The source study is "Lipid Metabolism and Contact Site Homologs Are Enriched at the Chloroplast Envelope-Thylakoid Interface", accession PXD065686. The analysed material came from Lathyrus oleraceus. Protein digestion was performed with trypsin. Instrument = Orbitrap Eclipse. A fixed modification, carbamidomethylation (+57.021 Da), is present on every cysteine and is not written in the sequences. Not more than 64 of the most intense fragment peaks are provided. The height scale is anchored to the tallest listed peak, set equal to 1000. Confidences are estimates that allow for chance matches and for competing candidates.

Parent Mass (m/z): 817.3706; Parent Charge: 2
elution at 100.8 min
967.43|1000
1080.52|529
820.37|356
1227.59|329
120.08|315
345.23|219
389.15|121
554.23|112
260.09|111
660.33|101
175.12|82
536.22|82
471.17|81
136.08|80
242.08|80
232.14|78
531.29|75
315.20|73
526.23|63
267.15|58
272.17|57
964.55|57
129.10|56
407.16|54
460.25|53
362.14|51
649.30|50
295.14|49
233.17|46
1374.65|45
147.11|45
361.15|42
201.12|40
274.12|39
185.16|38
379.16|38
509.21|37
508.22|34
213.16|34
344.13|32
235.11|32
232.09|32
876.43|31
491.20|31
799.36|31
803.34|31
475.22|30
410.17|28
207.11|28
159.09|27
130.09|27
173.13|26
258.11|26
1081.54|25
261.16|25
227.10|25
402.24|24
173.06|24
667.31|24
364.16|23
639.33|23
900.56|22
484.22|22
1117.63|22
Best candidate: DGSFFIFCEADIGR, 99%
Molecular formula: C73H104N18O23S
Mass error: +1.5 ppm
Explained intensity: 78%
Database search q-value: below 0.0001
Protein's organism: Pisum sativum
Neutral mass: 1632.727 Da
Peak labels: 120.08 (imm(F)) | 173.06 (b2) | 175.12 (y1) | 207.11 (internal SF-CO) | 232.09 (a3) | 232.14 (y2) | 233.17 (internal FI-CO) | 235.11 (internal SF) | 242.08 (b3-H2O) | 260.09 (b3) | 261.16 (internal FI) | 267.15 (internal FF-CO) | 295.14 (internal FF) | 345.23 (y3) | 379.16 (a4) | 389.15 (b4-H2O) | 407.16 (b4) | 460.25 (y4) | 484.22 (y8^2) | 526.23 (a5) | 531.29 (y5) | 536.22 (b5-H2O) | 554.23 (b5) | 649.30 (b6-H2O) | 660.33 (y6) | 667.31 (b6) | 803.34 (y7-NH3) | 820.37 (y7) | 967.43 (y8) | 1080.52 (y9) | 1227.59 (y10) | 1374.65 (y11)